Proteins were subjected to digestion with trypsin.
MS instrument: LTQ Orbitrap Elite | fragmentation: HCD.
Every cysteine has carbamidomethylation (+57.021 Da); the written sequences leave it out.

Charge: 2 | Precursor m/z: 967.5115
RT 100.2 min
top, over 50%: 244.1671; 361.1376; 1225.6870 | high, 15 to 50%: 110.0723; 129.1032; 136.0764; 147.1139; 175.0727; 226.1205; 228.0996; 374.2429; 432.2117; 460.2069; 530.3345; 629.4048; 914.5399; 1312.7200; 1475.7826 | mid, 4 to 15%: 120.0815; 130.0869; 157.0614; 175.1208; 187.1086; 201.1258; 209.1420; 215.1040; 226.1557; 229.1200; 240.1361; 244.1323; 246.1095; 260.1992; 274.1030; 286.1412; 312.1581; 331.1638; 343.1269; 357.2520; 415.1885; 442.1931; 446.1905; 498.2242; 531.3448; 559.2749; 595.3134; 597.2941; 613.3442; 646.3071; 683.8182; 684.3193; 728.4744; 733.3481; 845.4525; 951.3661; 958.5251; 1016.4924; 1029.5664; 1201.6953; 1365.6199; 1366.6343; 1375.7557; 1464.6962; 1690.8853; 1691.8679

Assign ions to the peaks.
y1 147.1139; y2 244.1671; y3 357.2520; y11 1201.6953; y13 1375.7557; b2 244.1323; b3 331.1638; b4 446.1905; b5 559.2749; b6 646.3071; b7 733.3481; b10 1016.4924; b13 1365.6199; b14 1464.6962; y1-H2O 129.1032; y1-NH3 130.0869; y2-H2O 226.1557; b2-H2O 226.1205; immonium Y 136.0764; b13 isotope 1366.6343

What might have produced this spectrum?
DKSDLSSPSVGYEVLIPK, probability 0.99

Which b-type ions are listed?
b2, b3, b4, b5, b6, b7, b10, b13 and b14.

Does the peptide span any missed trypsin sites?
Number missed: 1, directly after K2.